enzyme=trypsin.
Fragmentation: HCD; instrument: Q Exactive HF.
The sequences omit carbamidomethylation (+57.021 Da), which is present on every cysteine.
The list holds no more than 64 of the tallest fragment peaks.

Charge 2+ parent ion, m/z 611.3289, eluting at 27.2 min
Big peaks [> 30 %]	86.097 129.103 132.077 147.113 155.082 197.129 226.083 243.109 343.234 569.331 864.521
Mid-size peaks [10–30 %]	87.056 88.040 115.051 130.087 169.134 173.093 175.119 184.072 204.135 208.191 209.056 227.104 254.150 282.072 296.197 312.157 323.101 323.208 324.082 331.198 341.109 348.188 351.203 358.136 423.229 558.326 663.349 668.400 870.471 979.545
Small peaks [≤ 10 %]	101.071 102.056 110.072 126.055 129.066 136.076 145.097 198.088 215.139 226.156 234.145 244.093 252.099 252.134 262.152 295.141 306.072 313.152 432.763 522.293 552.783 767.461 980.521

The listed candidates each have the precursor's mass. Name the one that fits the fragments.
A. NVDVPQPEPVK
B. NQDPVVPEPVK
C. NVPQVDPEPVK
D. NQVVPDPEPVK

Option B: NQDPVVPEPVK.

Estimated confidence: 0.99
Ion assignments:
147.113 → y1
343.234 → y3
569.331 → y5
668.400 → y6
767.461 → y7
864.521 → y8
432.763 → y8++
979.545 → y9
243.109 → b2
358.136 → b3
129.103 → y1-H2O
130.087 → y1-NH3
226.083 → b2-NH3
341.109 → b3-NH3
87.056 → a1
169.134 → internal PV-CO
197.129 → internal PV
227.104 → internal PE
244.093 → internal QD
296.197 → internal PVV
312.157 → internal DPV
522.293 → internal PVVPE
88.040 → Imm-D
101.071 → Imm-Q
102.056 → Imm-E